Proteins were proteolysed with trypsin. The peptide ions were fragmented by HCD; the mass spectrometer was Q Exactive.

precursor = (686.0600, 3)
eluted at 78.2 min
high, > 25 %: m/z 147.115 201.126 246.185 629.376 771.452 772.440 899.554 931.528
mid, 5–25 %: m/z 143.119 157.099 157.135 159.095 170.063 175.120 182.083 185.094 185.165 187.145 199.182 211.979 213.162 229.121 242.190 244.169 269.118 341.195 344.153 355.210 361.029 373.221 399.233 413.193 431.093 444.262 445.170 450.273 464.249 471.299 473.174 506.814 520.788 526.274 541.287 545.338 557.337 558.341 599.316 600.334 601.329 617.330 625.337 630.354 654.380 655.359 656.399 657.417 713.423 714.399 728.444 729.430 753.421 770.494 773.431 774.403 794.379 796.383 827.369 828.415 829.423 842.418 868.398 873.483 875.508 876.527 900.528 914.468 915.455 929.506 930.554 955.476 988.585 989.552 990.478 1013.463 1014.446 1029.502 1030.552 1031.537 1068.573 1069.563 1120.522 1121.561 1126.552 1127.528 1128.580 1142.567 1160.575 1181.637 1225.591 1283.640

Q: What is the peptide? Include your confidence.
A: {"PSVGEEKDIIIFVGTPVQK": "98%"}

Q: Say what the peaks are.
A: y_1 at 147.115 | y_6 at 629.376 | y_8 at 875.508 | y_4 at 471.299 | y_7 at 728.444 | b_10 at 1068.573 | b_9 at 955.476 | b_10-NH3++ at 526.274 | y_9 at 988.585 | y_12-H2O++ at 656.399 | b_8-NH3++ at 413.193 | b_2 at 185.094 | y_13++ at 729.430 | b_13++ at 714.399 | b_11 at 1181.637 | a_2 at 157.099

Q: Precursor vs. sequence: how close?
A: Computed m/z 686.0490, giving +16.0 ppm error.

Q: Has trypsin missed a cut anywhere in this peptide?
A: Missed cleavages: 1; C-terminal to K7.